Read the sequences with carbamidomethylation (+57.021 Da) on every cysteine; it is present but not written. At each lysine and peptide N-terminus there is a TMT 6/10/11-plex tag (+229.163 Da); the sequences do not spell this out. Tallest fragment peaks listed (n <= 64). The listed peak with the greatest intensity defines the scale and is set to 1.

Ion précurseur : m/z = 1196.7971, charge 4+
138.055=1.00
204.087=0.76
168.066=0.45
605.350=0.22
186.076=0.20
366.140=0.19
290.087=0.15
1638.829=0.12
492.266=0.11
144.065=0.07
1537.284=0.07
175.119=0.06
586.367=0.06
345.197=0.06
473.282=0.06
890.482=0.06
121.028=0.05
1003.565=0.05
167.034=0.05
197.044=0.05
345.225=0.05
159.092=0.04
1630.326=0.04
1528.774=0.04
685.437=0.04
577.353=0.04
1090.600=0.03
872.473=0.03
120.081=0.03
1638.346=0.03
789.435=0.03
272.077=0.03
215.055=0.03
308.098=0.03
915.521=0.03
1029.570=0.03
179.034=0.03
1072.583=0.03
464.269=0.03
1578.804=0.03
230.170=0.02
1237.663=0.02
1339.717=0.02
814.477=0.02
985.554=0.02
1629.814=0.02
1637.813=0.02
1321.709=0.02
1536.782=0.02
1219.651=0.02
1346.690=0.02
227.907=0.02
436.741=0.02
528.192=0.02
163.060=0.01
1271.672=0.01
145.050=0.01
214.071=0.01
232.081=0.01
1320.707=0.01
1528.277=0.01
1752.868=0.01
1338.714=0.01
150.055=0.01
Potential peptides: no peptide assigned
Measured neutral mass: 4783.159 Da

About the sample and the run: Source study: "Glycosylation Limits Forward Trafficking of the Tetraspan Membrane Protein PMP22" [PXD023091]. The sample comes from Homo sapiens. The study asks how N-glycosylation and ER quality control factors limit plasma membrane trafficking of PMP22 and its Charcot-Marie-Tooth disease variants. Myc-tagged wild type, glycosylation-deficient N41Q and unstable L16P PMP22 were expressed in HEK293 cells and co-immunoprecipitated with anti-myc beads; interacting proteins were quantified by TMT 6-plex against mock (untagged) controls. Sample conditions: strain: HEK293; material: cell lysate; treatment: anti-myc co-immunoprecipitation (PMP22 bait); extract: anti-myc immunoprecipitate; method: TMT 6-plex, MudPIT LC-MS/MS. Digestion: trypsin. The method of fragmentation was HCD.